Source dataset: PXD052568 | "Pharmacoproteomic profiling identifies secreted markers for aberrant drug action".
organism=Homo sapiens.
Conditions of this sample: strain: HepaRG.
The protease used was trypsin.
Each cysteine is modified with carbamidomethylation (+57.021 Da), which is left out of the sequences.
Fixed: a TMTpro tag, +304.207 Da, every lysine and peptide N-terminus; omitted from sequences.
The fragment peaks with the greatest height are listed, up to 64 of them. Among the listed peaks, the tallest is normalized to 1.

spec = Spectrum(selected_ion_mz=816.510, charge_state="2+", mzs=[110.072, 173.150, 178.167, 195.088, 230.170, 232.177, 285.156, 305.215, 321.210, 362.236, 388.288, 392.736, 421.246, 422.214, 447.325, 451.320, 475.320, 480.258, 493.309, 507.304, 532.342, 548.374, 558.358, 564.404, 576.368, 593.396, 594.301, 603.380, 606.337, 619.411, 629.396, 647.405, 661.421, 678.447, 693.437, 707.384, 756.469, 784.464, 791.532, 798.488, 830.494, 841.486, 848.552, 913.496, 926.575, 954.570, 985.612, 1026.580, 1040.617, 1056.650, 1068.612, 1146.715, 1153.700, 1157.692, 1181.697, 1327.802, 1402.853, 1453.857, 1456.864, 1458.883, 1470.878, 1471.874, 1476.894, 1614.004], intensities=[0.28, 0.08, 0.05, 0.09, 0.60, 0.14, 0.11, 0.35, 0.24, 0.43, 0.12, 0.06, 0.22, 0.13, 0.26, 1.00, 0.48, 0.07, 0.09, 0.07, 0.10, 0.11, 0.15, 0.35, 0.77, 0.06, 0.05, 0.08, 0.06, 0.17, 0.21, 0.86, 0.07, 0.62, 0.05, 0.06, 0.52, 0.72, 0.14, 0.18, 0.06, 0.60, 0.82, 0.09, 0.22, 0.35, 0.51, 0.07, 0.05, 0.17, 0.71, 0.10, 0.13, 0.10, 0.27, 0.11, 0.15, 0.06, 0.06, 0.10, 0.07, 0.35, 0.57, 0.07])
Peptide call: GLTAHGINIK
Estimated probability: 99%
Close rivals: nothing close
PTMs: only the fixed ones; Chemical formula: C61[13C]14H128N16[15N]4O19; Matched intensity: 76%; Cleavages seen: 9 of 9; From protein: Probable cysteine--tRNA ligase, mitochondrial (CARS2, Q9HA77); Taxon: Homo sapiens; Measured neutral mass: 1631.005 Da; Stretches of unproven order: none
Fragment matches: 451.320: y1; 647.405: b4; 848.552: y5; 576.368: b3; 784.464: b5; 1068.612: b8; 678.447: y3; 841.486: b6; 756.469: a5; 985.612: y6; 475.320: b2; 362.236: b1; 564.404: y2; 305.215: cleaved tag; 954.570: b7; 110.072: immonium H; 1181.697: b9; 447.325: a2; 926.575: a7; 421.246: b6++; 629.396: b4-H2O; 619.411: a4; 1056.650: y7; 558.358: b3-H2O; 791.532: y4; 422.214: int HGIN; 1153.700: a9; 548.374: a3; 285.156: int GIN; 1157.692: y8; 493.309: y6++; 195.088: int HG; 661.421: y3-NH3; 392.736: b5++; 1040.617: a8